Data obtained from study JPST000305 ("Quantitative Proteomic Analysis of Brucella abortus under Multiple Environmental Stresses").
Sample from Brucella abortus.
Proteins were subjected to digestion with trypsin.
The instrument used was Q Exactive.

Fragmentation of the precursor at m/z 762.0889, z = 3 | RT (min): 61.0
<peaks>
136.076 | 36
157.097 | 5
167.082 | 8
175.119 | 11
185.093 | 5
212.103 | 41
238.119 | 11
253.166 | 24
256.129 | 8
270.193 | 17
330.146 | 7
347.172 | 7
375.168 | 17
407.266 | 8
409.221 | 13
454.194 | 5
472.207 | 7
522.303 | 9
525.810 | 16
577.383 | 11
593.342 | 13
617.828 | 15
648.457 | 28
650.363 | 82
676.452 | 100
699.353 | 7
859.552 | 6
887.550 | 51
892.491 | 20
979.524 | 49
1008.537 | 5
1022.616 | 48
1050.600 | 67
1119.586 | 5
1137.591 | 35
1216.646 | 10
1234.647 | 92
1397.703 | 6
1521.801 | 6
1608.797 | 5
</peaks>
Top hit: LRPPLVPNYPSASEIGAIYAR
Probability: 99%
Other contenders: none in contention
Mods: none
Molecular formula: C105H166N28O29
Theoretical neutral mass: 2283.2376 Da
Explained intensity: 85%
Cleavages seen: 14 of 20
Organism: Brucella abortus
Observed mass: 2283.245 Da
Annotated peaks:
m/z 136.076: immonium Y
m/z 157.097: int. PS-CO
m/z 167.082: int. PS-H2O
m/z 175.119: y1
m/z 185.093: int. PS
m/z 212.103: int. PN
m/z 238.119: int. PSA-H2O
m/z 253.166: b2-NH3
m/z 256.129: int. PSA
m/z 270.193: b2
m/z 375.168: int. PNY
m/z 407.266: int. PPLV
m/z 409.221: y3
m/z 472.207: int. PSASE
m/z 522.303: y4
m/z 525.810: b9²⁺
m/z 577.383: b5
m/z 593.342: y5
m/z 617.828: y12²⁺
m/z 648.457: a6
m/z 650.363: y6
m/z 676.452: b6
m/z 699.353: y13²⁺
m/z 859.552: a8
m/z 887.550: b8
m/z 892.491: y8
m/z 979.524: y9
m/z 1119.586: y11-H2O
m/z 1137.591: y11
m/z 1216.646: y12-H2O
m/z 1234.647: y12
m/z 1397.703: y13
m/z 1521.801: b14
m/z 1608.797: y15